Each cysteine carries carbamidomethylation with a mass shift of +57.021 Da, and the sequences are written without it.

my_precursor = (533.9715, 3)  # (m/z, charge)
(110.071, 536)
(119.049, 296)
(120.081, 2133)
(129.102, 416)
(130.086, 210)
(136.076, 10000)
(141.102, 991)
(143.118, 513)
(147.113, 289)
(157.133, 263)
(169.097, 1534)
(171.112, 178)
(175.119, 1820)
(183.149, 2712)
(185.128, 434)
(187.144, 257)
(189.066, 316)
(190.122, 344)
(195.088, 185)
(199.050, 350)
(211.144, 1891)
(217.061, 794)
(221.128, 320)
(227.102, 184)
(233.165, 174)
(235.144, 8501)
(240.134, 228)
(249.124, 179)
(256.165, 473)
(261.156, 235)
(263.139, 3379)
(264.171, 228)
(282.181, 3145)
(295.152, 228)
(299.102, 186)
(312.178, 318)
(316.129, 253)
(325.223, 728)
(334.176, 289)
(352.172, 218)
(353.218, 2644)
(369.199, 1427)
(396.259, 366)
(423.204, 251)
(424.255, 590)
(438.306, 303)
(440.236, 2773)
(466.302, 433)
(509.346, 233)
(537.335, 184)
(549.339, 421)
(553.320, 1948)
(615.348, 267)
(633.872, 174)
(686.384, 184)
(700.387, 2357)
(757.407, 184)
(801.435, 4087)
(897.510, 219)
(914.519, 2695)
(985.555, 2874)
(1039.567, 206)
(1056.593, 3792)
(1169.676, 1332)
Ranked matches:
  YVAPLAALTFLAGHR	high, 99%
Elemental formula: C76H118N20O18 | Matched intensity: 89% | Bonds covered: 13 of 14 | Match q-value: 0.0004 | Order not shown by the fragments: Y1-V2
Fragment ions: imm(H) at 110.071, imm(F) at 120.081, imm(Y) at 136.076, internal AP-CO at 141.102, internal VA-CO at 143.118, internal LA-CO at 157.133, internal AP at 169.097, internal VA at 171.112, y1 at 175.119, internal PL-CO at 183.149, internal LA at 185.128, internal GH at 195.088, internal PL at 211.144, internal TF-CO at 221.128, a2 at 235.144, internal TF at 249.124, internal LAA at 256.165, b2 at 263.139, internal APL at 282.181, y2-NH3 at 295.152, y2 at 312.178, b3 at 334.176, y3-NH3 at 352.172, internal APLA at 353.218, y3 at 369.199, y4-NH3 at 423.204, y4 at 440.236, internal PLAAL at 466.302, y5 at 553.320, b6 at 615.348, y12 2+ at 633.872, b7 at 686.384, y6 at 700.387, y7 at 801.435, y8 at 914.519, y9 at 985.555, y10-NH3 at 1039.567, y10 at 1056.593, y11 at 1169.676

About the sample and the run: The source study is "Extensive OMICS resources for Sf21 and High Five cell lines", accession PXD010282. Organisms in this study: Spodoptera frugiperda and Trichoplusia ni. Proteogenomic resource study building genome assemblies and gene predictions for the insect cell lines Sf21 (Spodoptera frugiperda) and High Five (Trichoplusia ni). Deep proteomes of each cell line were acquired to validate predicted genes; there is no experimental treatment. Recorded for this sample: strain: Sf21; material: cells; extract: tryptic peptides, high pH reversed-phase prefractionated; method: MaxQuant Andromeda peak list, HCD FTMS. Proteins were proteolysed with trypsin. Fragment m/z values are singly charged equivalents where a charge could be assigned, and as recorded otherwise.